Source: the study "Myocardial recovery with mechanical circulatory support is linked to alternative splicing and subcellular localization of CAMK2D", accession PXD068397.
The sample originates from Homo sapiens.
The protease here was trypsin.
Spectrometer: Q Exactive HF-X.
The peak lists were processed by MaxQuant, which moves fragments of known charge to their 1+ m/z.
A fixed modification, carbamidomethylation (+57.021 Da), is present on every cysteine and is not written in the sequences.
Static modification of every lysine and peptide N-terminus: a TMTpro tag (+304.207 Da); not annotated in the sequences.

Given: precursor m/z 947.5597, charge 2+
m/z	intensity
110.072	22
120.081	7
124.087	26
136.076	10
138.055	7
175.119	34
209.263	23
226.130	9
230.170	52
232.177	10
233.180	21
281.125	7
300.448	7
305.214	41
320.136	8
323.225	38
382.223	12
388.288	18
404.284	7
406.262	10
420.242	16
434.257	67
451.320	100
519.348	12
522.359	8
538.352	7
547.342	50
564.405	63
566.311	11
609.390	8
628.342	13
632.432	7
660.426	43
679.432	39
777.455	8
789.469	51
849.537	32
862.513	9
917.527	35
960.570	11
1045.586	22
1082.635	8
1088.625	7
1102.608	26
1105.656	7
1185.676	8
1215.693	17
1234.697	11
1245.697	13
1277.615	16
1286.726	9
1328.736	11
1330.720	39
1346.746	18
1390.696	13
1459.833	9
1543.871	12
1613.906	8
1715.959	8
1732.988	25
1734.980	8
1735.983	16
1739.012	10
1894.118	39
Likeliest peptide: ELLEQQGIDIK
Match probability: 99%
Not ruled out: none
Elemental formula: C72[13C]14H146N16[15N]4O26 | Precursor mass error: -1.0 ppm | Share of listed intensity explained: 55% | Bond coverage: 10 of 10 | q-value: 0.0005 | Organism: Homo sapiens | Neutral mass: 1893.105 Da | Order taken from the database: none
Peak identities: y1 at 451.320 | y2 at 564.405 | y3 at 679.432 | y5 at 849.537 | y7 at 1105.656 | y8 at 1234.697 | b1 at 434.257 | b2 at 547.342 | b3 at 660.426 | b4 at 789.469 | b5 at 917.527 | b6 at 1045.586 | b7 at 1102.608 | b8 at 1215.693 | b9 at 1330.720 | y6-NH3 at 960.570 | y7-NH3 at 1088.625 | a1 at 406.262 | a2 at 519.348 | a3 at 632.432 | precursor at 1894.118 | cleaved tag at 305.214